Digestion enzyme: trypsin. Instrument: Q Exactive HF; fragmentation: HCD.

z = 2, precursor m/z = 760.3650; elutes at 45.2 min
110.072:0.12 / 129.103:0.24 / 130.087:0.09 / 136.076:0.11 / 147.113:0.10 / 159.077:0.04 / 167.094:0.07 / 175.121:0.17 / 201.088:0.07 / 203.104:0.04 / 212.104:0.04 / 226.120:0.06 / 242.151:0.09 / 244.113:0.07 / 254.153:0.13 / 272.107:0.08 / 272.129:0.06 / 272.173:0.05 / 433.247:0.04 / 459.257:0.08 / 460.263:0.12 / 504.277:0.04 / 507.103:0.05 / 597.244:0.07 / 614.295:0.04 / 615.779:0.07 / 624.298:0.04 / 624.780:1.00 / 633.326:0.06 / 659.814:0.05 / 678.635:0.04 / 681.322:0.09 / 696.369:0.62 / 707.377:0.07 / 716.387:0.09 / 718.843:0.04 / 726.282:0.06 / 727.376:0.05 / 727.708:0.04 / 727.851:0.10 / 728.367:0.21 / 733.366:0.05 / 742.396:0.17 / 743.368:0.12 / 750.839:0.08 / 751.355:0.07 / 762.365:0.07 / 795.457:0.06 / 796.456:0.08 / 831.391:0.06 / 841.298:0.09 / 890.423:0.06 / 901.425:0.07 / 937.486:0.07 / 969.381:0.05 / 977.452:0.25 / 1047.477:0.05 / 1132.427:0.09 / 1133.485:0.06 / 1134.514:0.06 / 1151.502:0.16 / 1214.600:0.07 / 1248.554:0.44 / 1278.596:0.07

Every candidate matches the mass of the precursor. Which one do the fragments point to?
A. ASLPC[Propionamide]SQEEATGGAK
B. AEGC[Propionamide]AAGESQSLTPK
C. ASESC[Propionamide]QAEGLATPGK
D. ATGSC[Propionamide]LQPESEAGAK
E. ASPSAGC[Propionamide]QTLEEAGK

Answer: A
Matched b and y ions: 11 for A, 2 for B, 3 for C, 1 for D and 3 for E.

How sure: 90%
Labelled peaks: 147.113 [y1 +K] | 504.277 [y6] | 633.326 [y7 +E] | 762.365 [y8 +E] | 890.423 [y9 +Q] | 977.452 [y10 +S] | 1151.502 [y11 +C[Propionamide]] | 1248.554 [y12 +P] | 624.780 [y12++] | 681.322 [y13++ +L] | 159.077 [b2 +AS] | 129.103 [y1-H2O] | 130.087 [y1-NH3] | 1133.485 [y11-H2O] | 615.779 [y12-H2O++] | 254.153 [b3-H2O] | 751.355 [precursor-H2O++]